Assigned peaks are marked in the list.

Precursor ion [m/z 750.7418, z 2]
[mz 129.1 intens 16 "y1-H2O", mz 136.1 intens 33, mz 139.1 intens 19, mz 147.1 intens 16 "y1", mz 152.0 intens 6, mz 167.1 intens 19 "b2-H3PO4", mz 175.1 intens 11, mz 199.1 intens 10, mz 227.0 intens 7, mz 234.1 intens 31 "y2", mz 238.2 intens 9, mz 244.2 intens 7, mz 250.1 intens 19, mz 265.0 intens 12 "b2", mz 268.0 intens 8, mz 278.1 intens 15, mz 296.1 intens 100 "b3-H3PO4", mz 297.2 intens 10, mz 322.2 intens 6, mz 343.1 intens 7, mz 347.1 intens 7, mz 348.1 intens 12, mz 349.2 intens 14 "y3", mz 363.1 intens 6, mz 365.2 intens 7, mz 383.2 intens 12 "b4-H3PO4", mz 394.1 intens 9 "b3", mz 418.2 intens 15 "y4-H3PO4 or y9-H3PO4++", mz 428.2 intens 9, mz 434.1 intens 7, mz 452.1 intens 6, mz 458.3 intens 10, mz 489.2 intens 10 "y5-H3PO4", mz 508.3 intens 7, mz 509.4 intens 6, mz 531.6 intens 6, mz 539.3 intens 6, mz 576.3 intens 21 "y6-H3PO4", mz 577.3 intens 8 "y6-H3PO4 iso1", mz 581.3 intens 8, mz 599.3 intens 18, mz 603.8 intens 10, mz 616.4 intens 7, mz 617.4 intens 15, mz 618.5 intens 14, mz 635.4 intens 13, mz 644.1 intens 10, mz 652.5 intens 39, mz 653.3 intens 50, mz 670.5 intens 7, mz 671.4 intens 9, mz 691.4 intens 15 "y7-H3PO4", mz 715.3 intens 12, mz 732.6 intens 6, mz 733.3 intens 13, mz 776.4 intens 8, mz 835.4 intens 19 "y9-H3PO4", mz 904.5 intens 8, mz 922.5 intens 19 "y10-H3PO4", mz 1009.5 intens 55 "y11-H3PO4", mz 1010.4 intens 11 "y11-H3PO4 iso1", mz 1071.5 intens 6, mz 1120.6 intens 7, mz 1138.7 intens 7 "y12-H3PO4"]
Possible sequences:
* S[+79.9663]PESSGSDSAS[+79.9663]DSK, 0.85
* S[+79.9663]PESSGSDS[+79.9663]ASDSK, 0.05
Localization is not certain.
Modified residues: phosphorylation on S1 and phosphorylation on S11 | Molecular formula: C50H83N15O34P2 | Monoisotopic mass: 1499.4702 Da | Error: -0.8 ppm | Intensity explained: 44% | Backbone bonds with an ion: 5 of 13 | Protein's organism: Mus musculus | Order not fixed by the main ion series: S1-P2, S4-S11

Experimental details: The sample was sourced from Mus musculus. For these measurements the instrument was Orbitrap Fusion Lumos. MS2 resolution: low (0.5 m/z tolerance).